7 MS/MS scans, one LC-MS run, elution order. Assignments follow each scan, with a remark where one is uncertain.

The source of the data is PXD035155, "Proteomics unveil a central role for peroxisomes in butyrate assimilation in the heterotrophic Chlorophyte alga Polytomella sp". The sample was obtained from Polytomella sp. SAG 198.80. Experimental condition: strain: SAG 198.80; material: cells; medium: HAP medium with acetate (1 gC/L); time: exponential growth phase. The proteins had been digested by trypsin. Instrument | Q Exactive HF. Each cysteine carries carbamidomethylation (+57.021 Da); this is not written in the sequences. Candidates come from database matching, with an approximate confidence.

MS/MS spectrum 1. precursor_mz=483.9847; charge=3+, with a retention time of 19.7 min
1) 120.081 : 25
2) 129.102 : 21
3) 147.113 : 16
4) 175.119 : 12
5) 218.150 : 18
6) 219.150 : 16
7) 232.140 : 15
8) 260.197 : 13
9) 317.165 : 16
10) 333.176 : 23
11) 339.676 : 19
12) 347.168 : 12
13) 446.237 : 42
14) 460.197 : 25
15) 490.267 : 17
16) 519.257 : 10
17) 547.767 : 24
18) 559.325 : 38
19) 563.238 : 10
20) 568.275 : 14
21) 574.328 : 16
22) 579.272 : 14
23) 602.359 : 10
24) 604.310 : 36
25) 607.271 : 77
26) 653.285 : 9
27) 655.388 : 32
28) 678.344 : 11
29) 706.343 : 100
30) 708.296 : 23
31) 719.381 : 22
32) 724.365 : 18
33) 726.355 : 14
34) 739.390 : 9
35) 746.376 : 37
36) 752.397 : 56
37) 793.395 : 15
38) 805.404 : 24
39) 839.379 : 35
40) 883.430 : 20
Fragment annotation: no assignments
Putative peptide: unassigned

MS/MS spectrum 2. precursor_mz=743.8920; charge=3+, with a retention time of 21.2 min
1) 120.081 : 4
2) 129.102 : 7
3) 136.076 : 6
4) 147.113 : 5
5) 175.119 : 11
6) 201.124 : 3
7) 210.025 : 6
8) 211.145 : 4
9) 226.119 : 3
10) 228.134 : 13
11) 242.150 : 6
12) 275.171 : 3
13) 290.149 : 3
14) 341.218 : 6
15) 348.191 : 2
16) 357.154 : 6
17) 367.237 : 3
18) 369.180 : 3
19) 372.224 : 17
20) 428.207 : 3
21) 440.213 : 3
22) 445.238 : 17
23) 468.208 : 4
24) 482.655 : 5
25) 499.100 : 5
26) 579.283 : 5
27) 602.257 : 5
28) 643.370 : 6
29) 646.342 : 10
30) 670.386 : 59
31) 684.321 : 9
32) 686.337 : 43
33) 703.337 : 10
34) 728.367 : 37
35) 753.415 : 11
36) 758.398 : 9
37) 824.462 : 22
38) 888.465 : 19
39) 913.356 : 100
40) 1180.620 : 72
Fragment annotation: no assignments
Putative peptide: no confident match

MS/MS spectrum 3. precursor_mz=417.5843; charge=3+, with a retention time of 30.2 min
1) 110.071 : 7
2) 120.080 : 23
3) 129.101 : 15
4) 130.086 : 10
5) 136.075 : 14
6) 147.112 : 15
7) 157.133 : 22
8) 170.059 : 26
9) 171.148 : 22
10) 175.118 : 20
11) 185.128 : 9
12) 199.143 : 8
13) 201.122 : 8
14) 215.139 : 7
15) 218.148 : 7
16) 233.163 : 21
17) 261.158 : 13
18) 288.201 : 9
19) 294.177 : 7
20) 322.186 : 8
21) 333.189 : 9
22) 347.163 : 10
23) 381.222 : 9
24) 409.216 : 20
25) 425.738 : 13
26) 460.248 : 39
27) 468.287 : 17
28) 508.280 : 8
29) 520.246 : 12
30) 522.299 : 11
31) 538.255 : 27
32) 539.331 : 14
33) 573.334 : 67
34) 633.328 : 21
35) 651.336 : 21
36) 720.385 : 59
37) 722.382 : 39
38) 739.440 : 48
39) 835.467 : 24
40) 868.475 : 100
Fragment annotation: 110.071 (immonium H) | 129.101 (y1-H2O+) | 130.086 (y1-NH3+) | 147.112 (y1+) | 171.148 (a2+) | 199.143 (b2+) | 201.122 (y2-NH3+) | 218.148 (y2+) | 322.186 (LAH internal) | 409.216 (SLAH internal) | 425.738 (y8-H2O++) | 468.287 (y4+) | 522.299 (y5-NH3+) | 539.331 (y5+) | 739.440 (y7+) | 868.475 (y8+)
Putative peptide: VVALESLAHIAK
Probability: 0.98

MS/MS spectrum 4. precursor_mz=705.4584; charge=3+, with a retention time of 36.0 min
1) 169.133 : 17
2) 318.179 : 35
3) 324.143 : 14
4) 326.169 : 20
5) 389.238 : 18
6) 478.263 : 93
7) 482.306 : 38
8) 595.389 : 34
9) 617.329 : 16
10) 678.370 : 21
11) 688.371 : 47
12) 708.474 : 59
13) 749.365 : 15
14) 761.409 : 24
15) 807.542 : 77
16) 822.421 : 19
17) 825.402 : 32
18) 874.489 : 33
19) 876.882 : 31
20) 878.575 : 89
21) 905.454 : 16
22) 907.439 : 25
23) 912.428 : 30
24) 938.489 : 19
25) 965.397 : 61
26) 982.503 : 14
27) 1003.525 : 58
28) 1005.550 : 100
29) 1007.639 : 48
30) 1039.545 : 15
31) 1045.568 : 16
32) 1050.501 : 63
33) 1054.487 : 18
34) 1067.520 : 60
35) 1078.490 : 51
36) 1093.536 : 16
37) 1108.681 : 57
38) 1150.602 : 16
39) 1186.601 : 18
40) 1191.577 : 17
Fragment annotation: no assignments
Putative peptide: unknown

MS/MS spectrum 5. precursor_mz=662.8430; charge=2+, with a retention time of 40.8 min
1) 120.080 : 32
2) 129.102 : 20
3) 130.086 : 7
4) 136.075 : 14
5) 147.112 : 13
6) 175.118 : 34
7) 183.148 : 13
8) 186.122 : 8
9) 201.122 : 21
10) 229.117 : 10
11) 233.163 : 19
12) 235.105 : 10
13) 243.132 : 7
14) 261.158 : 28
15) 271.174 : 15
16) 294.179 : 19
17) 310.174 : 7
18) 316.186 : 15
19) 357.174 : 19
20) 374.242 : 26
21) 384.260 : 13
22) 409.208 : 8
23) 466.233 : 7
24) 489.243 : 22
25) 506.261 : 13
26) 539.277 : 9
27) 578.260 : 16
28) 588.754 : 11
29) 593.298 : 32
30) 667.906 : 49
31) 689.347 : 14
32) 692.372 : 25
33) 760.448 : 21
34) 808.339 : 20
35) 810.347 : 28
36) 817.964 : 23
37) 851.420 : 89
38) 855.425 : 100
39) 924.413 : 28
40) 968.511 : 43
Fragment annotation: 120.080 (immonium F) | 136.075 (immonium Y) | 175.118 (y1+) | 201.122 (a2+) | 229.117 (b2+) | 357.174 (b3+) | 489.243 (y4-NH3+) | 593.298 (y5+) | 692.372 (y6+) | 855.425 (y7+) | 968.511 (y8+)
Putative peptide: DIQIYVSPFSR
Probability: 0.95

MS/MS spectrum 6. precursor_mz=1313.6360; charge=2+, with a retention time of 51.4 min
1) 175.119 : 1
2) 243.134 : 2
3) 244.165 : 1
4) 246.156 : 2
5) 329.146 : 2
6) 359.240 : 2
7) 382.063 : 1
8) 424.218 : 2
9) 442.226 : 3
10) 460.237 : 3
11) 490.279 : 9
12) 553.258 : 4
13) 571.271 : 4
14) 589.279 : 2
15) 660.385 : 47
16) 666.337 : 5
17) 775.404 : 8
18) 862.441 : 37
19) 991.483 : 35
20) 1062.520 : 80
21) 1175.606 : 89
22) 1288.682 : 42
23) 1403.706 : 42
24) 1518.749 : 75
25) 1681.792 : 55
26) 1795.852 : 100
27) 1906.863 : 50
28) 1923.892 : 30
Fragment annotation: no assignments
Putative peptide: unassigned

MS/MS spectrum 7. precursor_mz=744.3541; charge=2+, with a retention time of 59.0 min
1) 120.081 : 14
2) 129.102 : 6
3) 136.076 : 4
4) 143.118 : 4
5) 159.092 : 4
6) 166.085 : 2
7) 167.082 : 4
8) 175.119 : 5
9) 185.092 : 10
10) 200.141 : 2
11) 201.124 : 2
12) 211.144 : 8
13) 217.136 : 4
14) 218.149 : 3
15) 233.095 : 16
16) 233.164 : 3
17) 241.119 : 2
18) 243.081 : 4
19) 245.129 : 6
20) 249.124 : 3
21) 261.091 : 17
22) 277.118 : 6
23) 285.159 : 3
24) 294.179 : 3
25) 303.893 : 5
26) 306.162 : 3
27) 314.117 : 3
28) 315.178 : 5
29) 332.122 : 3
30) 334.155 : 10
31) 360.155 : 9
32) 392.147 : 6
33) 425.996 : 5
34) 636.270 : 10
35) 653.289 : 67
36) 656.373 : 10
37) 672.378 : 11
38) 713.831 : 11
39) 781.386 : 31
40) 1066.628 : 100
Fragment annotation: 120.081 (immonium F) | 159.092 (immonium W) | 166.085 (y1+) | 233.095 (a2+) | 243.081 (b2-H2O+) | 245.129 (PF internal) | 261.091 (b2+) | 277.118 (y2-NH3+) | 306.162 (FW-CO internal) | 334.155 (FW internal) | 360.155 (PFD internal) | 392.147 (y3-NH3+) | 636.270 (y5-NH3+) | 653.289 (y5+) | 781.386 (y6+)
Putative peptide: EMIFWKPFDQF
Probability: 0.65